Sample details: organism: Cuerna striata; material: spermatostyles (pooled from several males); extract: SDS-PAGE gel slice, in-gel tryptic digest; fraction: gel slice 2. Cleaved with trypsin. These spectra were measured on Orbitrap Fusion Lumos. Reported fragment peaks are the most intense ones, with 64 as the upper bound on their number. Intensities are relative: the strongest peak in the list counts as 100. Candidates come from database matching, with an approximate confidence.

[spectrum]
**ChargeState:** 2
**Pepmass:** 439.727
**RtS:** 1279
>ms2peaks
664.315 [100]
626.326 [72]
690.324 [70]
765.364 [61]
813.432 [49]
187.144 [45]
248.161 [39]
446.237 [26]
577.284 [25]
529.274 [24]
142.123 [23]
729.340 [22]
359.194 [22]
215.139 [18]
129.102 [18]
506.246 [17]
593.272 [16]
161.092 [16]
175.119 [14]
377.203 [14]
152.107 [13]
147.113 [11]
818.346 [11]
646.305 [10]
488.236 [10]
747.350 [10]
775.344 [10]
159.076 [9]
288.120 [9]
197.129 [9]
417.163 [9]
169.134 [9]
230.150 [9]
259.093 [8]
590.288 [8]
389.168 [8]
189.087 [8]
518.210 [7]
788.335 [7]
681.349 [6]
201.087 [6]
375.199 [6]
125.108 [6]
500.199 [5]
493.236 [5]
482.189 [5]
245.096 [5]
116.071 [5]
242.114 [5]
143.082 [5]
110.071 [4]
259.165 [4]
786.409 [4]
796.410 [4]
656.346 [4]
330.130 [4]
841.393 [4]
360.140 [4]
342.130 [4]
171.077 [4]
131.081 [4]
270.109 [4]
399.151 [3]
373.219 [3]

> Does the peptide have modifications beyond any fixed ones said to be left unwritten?
No, nothing to report.

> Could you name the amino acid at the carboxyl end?
Lysine (K).

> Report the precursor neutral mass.
(m/z − 1.00728) × 2 = 877.439 Da.

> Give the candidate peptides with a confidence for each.
1) LTSAEETK [0.99]

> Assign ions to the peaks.
* 664.315 = y6
* 765.364 = y7
* 187.144 = a2
* 248.161 = y2
* 577.284 = y5
* 359.194 = y3-H2O
* 215.139 = b2
* 129.102 = y1-H2O
* 506.246 = y4
* 161.092 = TS-CO internal
* 377.203 = y3
* 147.113 = y1
* 646.305 = y6-H2O
* 488.236 = y4-H2O
* 747.350 = y7-H2O
* 159.076 = SA internal
* 288.120 = SAE internal
* 197.129 = b2-H2O
* 417.163 = SAEE internal
* 230.150 = y2-H2O
* 259.093 = EE internal
* 389.168 = TSAE internal
* 189.087 = TS internal
* 201.087 = AE internal
* 330.130 = AEE internal
* 360.140 = EET internal
* 342.130 = EET-H2O internal
* 171.077 = TS-H2O internal
* 131.081 = SA-CO internal
* 270.109 = SAE-H2O internal